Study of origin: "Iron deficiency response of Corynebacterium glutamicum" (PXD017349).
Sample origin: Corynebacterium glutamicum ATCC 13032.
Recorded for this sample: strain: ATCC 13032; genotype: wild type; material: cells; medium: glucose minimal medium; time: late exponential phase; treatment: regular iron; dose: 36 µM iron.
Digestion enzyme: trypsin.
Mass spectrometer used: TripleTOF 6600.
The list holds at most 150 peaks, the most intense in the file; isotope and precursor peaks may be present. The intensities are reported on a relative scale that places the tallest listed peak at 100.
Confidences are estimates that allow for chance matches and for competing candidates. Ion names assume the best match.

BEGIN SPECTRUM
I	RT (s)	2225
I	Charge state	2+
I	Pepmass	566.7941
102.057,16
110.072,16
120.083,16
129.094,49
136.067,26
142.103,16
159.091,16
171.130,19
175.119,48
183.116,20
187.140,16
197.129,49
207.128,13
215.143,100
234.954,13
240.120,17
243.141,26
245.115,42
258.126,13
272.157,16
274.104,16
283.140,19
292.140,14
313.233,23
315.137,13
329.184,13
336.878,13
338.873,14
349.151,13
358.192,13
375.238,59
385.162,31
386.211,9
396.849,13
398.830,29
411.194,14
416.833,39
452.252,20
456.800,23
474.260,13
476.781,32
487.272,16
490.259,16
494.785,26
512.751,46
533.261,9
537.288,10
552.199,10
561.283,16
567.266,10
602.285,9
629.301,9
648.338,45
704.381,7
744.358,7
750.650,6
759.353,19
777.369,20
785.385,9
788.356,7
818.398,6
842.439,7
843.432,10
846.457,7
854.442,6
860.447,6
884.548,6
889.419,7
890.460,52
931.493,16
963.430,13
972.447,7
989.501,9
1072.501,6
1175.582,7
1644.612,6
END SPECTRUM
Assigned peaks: 175.119 = y1 +R, 375.238 = y3 +IS, 490.259 = y4 +D, 648.338 = y6 +SA, 777.369 = y7 +E, 890.460 = y8 +L, 759.353 = y7-H2O, 215.143 = a2, 274.104 = int SAD
Top hit: EILESADISR [secure, 99%]
Modified residues: none
Elemental formula: C47H81N13O19
Intensity explained: 26%
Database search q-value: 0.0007
Precursor neutral mass: 1131.574 Da
Residues whose order the peaks leave open: E1-I2, S5-A6, I8-S9